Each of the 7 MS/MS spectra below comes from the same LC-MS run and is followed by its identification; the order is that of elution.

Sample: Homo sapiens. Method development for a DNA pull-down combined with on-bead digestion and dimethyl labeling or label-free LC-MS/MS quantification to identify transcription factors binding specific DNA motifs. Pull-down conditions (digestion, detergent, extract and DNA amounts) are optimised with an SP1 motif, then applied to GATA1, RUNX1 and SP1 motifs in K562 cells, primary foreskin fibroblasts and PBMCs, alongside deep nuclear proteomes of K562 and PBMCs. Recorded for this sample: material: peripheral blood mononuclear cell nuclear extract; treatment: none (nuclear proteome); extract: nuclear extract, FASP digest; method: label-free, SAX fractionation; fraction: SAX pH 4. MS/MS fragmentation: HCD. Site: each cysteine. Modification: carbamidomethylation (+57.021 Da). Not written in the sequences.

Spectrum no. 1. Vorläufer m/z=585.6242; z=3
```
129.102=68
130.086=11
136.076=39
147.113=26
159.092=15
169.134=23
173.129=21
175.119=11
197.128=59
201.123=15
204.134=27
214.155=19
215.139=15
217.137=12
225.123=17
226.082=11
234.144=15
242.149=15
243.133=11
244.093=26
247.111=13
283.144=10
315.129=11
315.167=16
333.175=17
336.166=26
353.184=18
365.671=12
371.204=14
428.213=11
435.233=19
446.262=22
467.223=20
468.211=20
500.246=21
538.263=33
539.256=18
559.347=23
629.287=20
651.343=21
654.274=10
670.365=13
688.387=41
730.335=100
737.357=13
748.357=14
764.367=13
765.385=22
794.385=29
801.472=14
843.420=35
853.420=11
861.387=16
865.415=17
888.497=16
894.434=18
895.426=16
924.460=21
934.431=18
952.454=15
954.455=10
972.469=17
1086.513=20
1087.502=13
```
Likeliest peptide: QLQDALNELTEEHSK, 99%
Molecular formula: C73H119N21O29 | Calculated mass: 1753.8483 Da | Matched intensity: 54% | Protein: Nuclear mitotic apparatus protein 1 (NUMA1, Q14980) | Protein's organism: Homo sapiens
Assignments: 129.10 (y1-H2O); 130.09 (y1-NH3); 147.11 (y1); 197.13 (int LT-H2O); 214.16 (a2); 215.14 (int LT); 225.12 (b2-NH3); 234.14 (y2); 242.15 (b2); 243.13 (int EL); 244.09 (int QD); 315.13 (int QDA); 353.18 (b3-NH3); 365.67 (y6²⁺); 371.20 (y3); 428.21 (int LQDA); 467.22 (b4-H2O); 468.21 (b4-NH3); 500.25 (y4); 538.26 (b5-H2O); 629.29 (y5); 651.34 (b6-H2O); 730.34 (y6); 748.36 (y13-H2O²⁺); 765.39 (b7-H2O); 843.42 (y7); 894.43 (b8-H2O); 954.46 (y8-H2O); 972.47 (y8); 1086.51 (y9)

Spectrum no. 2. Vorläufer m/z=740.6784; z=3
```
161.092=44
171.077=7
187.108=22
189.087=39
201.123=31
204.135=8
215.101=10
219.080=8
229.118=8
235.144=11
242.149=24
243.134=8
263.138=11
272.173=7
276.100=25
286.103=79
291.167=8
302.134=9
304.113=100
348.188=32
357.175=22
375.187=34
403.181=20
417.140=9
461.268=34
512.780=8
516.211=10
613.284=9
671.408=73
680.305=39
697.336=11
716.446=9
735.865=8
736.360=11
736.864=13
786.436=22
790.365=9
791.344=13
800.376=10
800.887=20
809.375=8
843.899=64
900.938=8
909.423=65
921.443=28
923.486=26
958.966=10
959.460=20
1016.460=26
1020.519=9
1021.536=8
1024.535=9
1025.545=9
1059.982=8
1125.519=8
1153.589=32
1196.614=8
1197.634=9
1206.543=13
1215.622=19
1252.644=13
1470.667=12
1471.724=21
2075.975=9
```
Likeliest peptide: TSDVMSESMVETHDPILGSGK, 99%
Molecular formula: C91H150N24O36S2 | Calculated mass: 2219.0086 Da | Matched intensity: 71% | Protein: TP53-binding protein 1 (TP53BP1, Q12888) | Protein's organism: Homo sapiens
Assignments: 161.09 (a2); 171.08 (b2-H2O); 187.11 (y2-NH3); 189.09 (b2); 201.12 (int VE-CO); 204.14 (y2); 215.10 (int DV); 219.08 (int MS); 229.12 (int VE); 286.10 (b3-H2O); 291.17 (y3); 302.13 (int SDV); 304.11 (b3); 348.19 (y4); 375.19 (a4); 403.18 (b4); 461.27 (y5); 512.78 (y10²⁺); 516.21 (b5-H2O); 671.41 (y7); 735.87 (y14²⁺); 736.36 (y14²⁺+i); 736.86 (y14²⁺+2i); 786.44 (y8); 800.38 (y15²⁺); 843.90 (y16²⁺); 909.42 (y17²⁺); 923.49 (y9); 958.97 (y18²⁺); 959.46 (y18²⁺+i); 1016.46 (y19²⁺); 1024.54 (y10); 1025.55 (y10+i); 1059.98 (y20²⁺); 1153.59 (y11); 1252.64 (y12)

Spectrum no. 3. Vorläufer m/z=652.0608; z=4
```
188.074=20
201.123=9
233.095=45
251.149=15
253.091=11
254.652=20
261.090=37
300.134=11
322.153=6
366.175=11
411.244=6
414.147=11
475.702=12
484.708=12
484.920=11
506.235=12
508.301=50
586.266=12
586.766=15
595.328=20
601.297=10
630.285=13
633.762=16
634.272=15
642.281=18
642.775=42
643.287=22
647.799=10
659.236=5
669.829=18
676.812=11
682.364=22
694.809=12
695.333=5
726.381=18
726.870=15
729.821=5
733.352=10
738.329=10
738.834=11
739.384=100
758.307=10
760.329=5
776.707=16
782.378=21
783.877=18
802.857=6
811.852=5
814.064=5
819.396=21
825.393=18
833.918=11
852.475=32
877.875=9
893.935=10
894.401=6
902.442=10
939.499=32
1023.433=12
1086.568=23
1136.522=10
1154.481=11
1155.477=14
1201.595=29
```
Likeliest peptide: MEENEGHIVDIHDFSLGSSPHVR, 99%
Molecular formula: C111H169N33O38S | Calculated mass: 2604.2027 Da | Matched intensity: 58% | Protein: CD109 antigen (CD109, Q6YHK3) | Protein's organism: Homo sapiens
Assignments: 201.12 (int SL); 233.10 (a2); 251.15 (int HI); 253.09 (int HD); 254.65 (y4²⁺); 261.09 (b2); 322.15 (int SPH); 366.18 (int DIH); 411.24 (y3); 414.15 (b7²⁺); 508.30 (y4); 595.33 (y5); 601.30 (y11²⁺); 647.80 (prec-NH3⁴⁺); 669.83 (y12²⁺); 682.36 (y6); 726.38 (y13²⁺); 739.38 (y7); 760.33 (b13²⁺); 782.38 (y21³⁺); 783.88 (y14²⁺); 825.39 (y22³⁺); 852.48 (y8); 939.50 (y9); 1086.57 (y10); 1154.48 (b10); 1155.48 (b10+i); 1201.60 (y11)

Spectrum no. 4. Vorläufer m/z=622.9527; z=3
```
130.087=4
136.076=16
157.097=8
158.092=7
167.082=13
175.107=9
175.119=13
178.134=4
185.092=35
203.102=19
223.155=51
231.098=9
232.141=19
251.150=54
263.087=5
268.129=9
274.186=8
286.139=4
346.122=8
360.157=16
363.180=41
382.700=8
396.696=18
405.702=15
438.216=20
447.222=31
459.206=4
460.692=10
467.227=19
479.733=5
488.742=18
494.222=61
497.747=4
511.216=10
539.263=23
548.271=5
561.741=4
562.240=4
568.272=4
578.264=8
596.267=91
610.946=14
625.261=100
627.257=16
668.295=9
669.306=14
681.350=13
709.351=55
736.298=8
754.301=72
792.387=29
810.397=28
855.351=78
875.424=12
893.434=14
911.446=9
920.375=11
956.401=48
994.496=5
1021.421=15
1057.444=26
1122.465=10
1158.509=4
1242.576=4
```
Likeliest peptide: HISEELTTTTEMMMGR, 99%
Molecular formula: C75H127N21O28S3 | Calculated mass: 1865.8322 Da | Matched intensity: 77% | Protein: Beta-parvin (PARVB, Q9HBI1) | Protein's organism: Homo sapiens
Assignments: 158.09 (y1-NH3); 175.11 (int TT-CO); 175.12 (y1); 185.09 (int TT-H2O); 203.10 (int TT); 223.16 (a2); 231.10 (int TE); 232.14 (y2); 251.15 (b2); 263.09 (int MM); 346.12 (int SEE); 363.18 (y3); 396.70 (b7-H2O²⁺); 405.70 (b7²⁺); 447.22 (b8-H2O²⁺); 459.21 (int ISEE); 467.23 (b4); 494.22 (y4); 497.75 (b9-H2O²⁺); 548.27 (b10-H2O²⁺); 568.27 (a5); 578.26 (b5-H2O); 596.27 (b5); 625.26 (y5); 709.35 (b6); 736.30 (y6-H2O); 754.30 (y6); 792.39 (b7-H2O); 810.40 (b7); 855.35 (y7); 893.43 (b8-H2O); 911.45 (b8); 956.40 (y8); 994.50 (b9-H2O); 1057.44 (y9); 1158.51 (y10); 1242.58 (b11)

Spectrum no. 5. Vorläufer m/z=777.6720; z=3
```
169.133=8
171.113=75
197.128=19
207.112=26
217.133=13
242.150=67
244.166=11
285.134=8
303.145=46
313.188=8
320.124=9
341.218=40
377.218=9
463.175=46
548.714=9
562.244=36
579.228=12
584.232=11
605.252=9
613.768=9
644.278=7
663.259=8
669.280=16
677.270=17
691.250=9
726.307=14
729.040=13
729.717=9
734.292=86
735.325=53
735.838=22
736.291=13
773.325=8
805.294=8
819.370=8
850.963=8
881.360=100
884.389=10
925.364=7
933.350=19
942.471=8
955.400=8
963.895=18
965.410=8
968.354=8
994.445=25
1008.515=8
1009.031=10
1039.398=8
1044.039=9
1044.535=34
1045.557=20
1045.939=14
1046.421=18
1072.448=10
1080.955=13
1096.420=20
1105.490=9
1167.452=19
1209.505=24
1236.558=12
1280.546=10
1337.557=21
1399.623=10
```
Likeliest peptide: GLAYCETHYNQLFGDVCFH, 99%
Molecular formula: C104H143N27O31S2 | Calculated mass: 2329.9885 Da | Matched intensity: 49% | Protein: LIM and senescent cell antigen-like-containing domain protein 1 (LIMS1, P48059) | Protein's organism: Homo sapiens
Assignments: 171.11 (b2); 242.15 (b3); 285.13 (y2-H2O); 303.15 (y2); 320.12 (int FGD); 463.18 (y3); 562.24 (y4); 605.25 (b10²⁺); 669.28 (b11²⁺); 677.27 (y5); 734.29 (y6); 881.36 (y7); 963.90 (y15²⁺); 994.45 (y8); 1080.96 (y17²⁺); 1209.51 (b10); 1337.56 (b11)

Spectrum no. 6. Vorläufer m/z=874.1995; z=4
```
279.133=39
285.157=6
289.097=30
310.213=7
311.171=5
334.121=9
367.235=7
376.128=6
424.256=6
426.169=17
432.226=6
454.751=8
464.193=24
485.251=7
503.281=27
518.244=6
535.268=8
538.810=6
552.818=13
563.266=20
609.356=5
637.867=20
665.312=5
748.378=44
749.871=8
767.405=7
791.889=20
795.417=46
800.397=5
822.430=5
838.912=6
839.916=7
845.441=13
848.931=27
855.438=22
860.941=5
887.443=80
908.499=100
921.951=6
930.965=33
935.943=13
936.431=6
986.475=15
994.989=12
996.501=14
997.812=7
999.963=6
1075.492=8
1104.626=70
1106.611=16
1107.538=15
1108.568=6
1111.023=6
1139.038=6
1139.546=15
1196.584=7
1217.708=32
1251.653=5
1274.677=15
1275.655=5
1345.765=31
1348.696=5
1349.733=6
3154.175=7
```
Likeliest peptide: IFSHPNVLPVLGACQSPPAPHPTLITHWM(+15.99)PY, 90%
Molecular formula: C163H241N41O41S2 | Calculated mass: 3492.7475 Da | Matched intensity: 63% | Protein: Scaffold protein ILK (ILK, Q13418) | Protein's organism: Homo sapiens
Assignments: 279.13 (y2); 289.10 (int CQ); 310.21 (int VLP); 311.17 (int PNV); 334.12 (int WM(+15.99)); 367.24 (int PVLG); 376.13 (int CQS); 424.26 (int PNVL); 426.17 (y3); 454.75 (b8²⁺); 485.25 (b4); 503.28 (b9²⁺); 552.82 (b10²⁺); 609.36 (b11²⁺); 637.87 (b12²⁺); 795.42 (b7); 838.91 (y14²⁺); 860.94 (b16²⁺); 887.44 (y15²⁺); 908.50 (b8); 921.95 (y16-H2O²⁺); 930.97 (y16²⁺); 986.48 (y17-NH3²⁺); 994.99 (y17²⁺); 1104.63 (b10); 1139.04 (y20²⁺); 1139.55 (y20²⁺+i); 1217.71 (b11); 1345.77 (b13)

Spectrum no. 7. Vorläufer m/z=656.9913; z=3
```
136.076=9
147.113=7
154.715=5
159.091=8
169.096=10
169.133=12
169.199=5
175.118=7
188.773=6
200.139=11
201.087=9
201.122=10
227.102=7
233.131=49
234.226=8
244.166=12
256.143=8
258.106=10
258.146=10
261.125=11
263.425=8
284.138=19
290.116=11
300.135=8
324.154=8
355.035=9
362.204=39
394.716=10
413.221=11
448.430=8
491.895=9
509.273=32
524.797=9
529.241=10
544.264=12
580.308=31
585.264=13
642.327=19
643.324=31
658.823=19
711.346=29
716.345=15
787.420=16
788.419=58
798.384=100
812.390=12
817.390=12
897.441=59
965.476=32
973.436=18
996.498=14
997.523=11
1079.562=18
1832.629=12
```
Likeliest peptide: M(+15.99)LPWTAEQVVSMAFSQK, 99%
Molecular formula: C88H137N21O26S2 | Calculated mass: 1967.9485 Da | Matched intensity: 53% | Protein: Cytoskeleton-associated protein 5 (CKAP5, Q14008) | Protein's organism: Homo sapiens
Assignments: 147.11 (y1); 159.09 (immonium W); 201.09 (int AE); 233.13 (a2); 256.14 (int PW-CO); 258.11 (int EQ); 258.15 (y2-NH3); 261.13 (b2); 284.14 (int PW); 290.12 (int SMA); 362.20 (y3); 509.27 (y4); 544.26 (b4); 580.31 (y5); 585.26 (int PWTAE); 711.35 (y6); 716.35 (b6); 798.38 (y7); 897.44 (y8); 973.44 (b8)